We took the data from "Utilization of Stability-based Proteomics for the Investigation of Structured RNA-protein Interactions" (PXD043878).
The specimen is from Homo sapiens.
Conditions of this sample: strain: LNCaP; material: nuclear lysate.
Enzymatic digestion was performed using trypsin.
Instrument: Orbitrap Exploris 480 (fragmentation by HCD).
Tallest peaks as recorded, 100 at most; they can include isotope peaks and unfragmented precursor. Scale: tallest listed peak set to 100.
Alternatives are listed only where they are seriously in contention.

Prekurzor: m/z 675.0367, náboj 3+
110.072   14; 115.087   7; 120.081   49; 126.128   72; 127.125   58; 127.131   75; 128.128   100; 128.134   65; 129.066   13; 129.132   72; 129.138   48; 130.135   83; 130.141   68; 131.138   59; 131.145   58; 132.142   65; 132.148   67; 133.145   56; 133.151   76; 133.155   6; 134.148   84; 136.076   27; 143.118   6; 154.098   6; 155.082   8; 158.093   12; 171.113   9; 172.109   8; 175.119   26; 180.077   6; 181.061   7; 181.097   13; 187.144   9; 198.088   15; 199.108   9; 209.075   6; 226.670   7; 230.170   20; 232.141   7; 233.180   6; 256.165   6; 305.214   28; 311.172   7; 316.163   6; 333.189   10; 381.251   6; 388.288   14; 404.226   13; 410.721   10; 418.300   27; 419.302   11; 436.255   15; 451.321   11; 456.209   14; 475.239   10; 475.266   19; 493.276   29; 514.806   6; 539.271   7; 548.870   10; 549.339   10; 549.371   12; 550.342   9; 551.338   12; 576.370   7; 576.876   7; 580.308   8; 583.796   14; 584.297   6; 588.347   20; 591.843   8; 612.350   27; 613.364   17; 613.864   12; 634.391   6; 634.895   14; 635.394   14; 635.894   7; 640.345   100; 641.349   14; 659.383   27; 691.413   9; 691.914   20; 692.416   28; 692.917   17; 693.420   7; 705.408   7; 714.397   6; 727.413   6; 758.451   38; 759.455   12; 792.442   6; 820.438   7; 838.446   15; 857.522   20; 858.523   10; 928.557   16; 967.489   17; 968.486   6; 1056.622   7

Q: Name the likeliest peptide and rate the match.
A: {"[+304.2071]-MGFPTEQAVVALAATGR": "99%"}

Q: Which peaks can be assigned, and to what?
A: 120.081 is imm(F), 126.128 is reporter ion, 127.125 is reporter ion, 127.131 is reporter ion, 128.128 is reporter ion, 128.134 is reporter ion, 129.132 is reporter ion, 129.138 is reporter ion, 130.135 is reporter ion, 130.141 is reporter ion, 131.138 is reporter ion, 131.145 is reporter ion, 132.142 is reporter ion, 132.148 is reporter ion, 133.145 is reporter ion, 133.151 is reporter ion, 133.155 is reporter ion, 134.148 is reporter ion, 143.118 is internal-AV-CO, 158.093 is y1-NH3, 171.113 is internal-AV, 175.119 is y1, 181.097 is internal-PT-H2O, 199.108 is internal-PT, 232.141 is y2, 256.165 is internal-ALA, 305.214 is intact tag, 316.163 is y3-NH3, 333.189 is y3, 404.226 is y4, 436.255 is b1, 456.209 is internal-PTEQ, 475.266 is y5, 493.276 is b2, 588.347 is y6, 612.350 is a3, 640.345 is b3, 641.349 is b3 isotope, 659.383 is y7, 758.451 is y8, 759.455 is y8 isotope, 820.438 is b5-H2O, 838.446 is b5, 857.522 is y9, 858.523 is y9 isotope, 928.557 is y10, 967.489 is b6, 968.486 is b6 isotope, 1056.622 is y11

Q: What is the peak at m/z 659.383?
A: That's y7 at m/z 659.383, in other words the last 7 residues (ALAATGR), charge 1+.

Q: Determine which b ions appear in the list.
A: b1, b2, b3, b5 and b6.

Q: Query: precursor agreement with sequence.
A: The computed m/z is 675.0370; the error is therefore -0.5 ppm.